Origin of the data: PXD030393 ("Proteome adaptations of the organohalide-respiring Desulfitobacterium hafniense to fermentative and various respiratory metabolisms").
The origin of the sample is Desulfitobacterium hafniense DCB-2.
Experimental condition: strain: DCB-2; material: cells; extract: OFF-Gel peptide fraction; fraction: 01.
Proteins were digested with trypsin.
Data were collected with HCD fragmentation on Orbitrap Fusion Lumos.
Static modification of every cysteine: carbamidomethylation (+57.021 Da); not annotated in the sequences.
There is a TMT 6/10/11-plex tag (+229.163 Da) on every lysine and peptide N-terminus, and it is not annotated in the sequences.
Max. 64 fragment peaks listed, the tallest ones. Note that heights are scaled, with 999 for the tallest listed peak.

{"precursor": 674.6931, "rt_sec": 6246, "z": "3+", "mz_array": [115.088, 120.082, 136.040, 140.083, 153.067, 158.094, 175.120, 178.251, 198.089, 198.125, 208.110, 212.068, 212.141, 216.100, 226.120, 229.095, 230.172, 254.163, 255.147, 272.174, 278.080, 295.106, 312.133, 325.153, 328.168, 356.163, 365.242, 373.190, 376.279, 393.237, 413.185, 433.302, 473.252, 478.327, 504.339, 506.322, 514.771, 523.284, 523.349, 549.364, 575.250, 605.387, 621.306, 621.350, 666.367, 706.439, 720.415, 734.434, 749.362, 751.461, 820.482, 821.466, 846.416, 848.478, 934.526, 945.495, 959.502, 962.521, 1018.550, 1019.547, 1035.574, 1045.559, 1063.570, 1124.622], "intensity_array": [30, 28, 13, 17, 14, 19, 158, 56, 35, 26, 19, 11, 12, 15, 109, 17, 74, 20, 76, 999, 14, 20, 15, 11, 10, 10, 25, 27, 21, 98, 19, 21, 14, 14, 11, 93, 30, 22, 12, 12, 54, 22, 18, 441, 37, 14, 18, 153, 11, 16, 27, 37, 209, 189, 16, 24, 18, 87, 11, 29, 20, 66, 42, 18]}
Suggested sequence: YLDLNNTLPQFSDPR
Chance of being right: 99%
Competing matches: nothing close
Modified residues: only the fixed ones | Formula: C88[13C]4H141N22[15N]O28 | Theoretical neutral mass: 2021.0421 Da | Error: +7.6 ppm | Matched intensity: 84% | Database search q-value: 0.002 | Observed mass: 2021.057 Da | Stretches of unproven order: F11-D13
Fragment annotation:
y2+ 272.174
b3+ 621.350
y7+ 846.416
b5+ 848.478
y1+ 175.120
b4+ 734.434
internal-PQ 226.120
b1+ 393.237
b2+ 506.322
b6+ 962.521
y2-NH3+ 255.147
whole tag 230.172
b7-H2O+ 1045.559
internal-PQFSD 575.250
b7+ 1063.570
internal-NT-H2O 198.089
F immonium 120.082
internal-PQF 373.190
a5+ 820.482
internal-PQ-CO 198.125
a1+ 365.242
b6-NH3+ 945.495
y2-H2O+ 254.163
a7+ 1035.574
y1-NH3+ 158.094
y8+ 959.502
y5+ 621.306
internal-NN 229.095
a6+ 934.526
internal-NT 216.100
a2+ 478.327
a4+ 706.439
y6+ 749.362